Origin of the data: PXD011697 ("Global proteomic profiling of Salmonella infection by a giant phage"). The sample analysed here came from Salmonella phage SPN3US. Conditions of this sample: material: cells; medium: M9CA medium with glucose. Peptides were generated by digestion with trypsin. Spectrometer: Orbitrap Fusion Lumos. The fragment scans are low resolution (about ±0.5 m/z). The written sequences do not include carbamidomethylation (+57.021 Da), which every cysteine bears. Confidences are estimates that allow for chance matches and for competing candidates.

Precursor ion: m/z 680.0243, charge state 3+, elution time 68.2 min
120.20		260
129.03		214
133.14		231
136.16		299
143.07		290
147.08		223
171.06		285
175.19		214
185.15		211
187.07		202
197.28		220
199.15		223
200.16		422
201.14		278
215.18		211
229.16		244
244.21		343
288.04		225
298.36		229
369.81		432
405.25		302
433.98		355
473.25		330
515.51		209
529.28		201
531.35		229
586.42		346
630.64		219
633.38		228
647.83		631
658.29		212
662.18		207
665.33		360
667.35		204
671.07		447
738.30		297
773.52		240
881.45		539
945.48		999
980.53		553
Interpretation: RAEAAPAAAGGGIPGM[+15.9949]LPW[+3.9949]PK (0.90)
Modifications: oxidation on M16 and oxidation to kynurenine on W19 | Formula: C90H144N26O26S | Theoretical neutral mass: 2037.0466 Da | Mass error: +2.2 ppm | Matched intensity: 40% | Neutral mass: 2037.051 Da
Fragment assignments: {"147.08": "y1 +K", "244.21": "y2 +P", "531.35": "y4 +PW[+3.9949]", "945.48": "y8", "473.25": "y8(2+)", "667.35": "b7", "738.30": "b8 +A", "369.81": "b8(2+)", "405.25": "b9(2+) +A", "433.98": "b10(2+) +G", "980.53": "b12 +GG", "200.16": "a2", "129.03": "a1 or y1-H2O"}